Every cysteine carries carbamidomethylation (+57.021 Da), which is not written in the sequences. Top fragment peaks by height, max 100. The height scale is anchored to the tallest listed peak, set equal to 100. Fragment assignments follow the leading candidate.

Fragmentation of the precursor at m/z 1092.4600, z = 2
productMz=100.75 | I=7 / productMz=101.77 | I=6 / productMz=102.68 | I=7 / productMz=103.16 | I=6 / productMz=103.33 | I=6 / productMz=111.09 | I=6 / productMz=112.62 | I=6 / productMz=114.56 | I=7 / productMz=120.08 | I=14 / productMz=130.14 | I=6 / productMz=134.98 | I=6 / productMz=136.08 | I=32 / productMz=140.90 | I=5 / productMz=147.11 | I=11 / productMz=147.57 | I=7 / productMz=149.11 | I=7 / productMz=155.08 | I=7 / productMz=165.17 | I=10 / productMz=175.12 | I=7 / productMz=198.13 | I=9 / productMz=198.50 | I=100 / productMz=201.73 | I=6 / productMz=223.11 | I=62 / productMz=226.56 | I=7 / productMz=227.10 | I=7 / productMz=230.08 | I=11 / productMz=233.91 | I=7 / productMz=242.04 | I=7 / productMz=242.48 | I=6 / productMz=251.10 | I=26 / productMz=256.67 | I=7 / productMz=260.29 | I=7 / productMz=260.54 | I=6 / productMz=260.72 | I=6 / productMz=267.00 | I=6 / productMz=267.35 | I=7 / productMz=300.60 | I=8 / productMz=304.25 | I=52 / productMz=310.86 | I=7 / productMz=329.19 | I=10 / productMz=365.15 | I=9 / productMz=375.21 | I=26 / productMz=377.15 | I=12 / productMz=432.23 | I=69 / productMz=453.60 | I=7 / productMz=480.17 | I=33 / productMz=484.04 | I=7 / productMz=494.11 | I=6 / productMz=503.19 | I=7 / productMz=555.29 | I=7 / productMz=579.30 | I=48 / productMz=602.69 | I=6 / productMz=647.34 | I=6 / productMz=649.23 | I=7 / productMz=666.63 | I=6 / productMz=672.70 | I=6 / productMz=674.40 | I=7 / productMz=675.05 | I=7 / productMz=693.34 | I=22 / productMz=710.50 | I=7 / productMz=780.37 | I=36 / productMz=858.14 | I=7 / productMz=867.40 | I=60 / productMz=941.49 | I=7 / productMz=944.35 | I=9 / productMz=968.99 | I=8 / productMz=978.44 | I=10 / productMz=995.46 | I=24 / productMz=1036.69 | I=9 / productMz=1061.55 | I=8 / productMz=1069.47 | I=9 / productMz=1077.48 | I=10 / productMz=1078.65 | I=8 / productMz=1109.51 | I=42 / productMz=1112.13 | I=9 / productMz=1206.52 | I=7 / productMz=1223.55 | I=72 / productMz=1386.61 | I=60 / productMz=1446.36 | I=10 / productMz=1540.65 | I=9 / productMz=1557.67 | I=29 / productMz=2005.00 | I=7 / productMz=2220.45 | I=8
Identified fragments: [(120.08, "Imm-F"), (136.08, "Imm-Y"), (147.11, "y1"), (155.08, "int(GP)"), (223.11, "a2"), (230.08, "int(ND)"), (251.10, "b2"), (365.15, "b3"), (375.21, "y3"), (377.15, "int(NDF)"), (432.23, "y4"), (480.17, "b4"), (579.30, "y5"), (693.34, "y6"), (780.37, "y7"), (867.40, "y8"), (944.35, "b8-NH3"), (978.44, "y9-NH3"), (995.46, "y9"), (1109.51, "y10"), (1206.52, "y11-NH3"), (1223.55, "y11"), (1386.61, "y12"), (1540.65, "y14-NH3"), (1557.67, "y14")]
Match: SYNDFGNYNNQSSNFGPMK (0.99)
Modifications: none | Precursor error: +1.8 ppm | Explained intensity: 57% | Measured neutral mass: 2182.905 Da | Order not fixed by the main ion series: S1-Y2, G6-N7, P17-M18

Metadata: Species: Homo sapiens. Sample details: strain: HEK293; material: cells; fraction: 14. Fragmentation | HCD.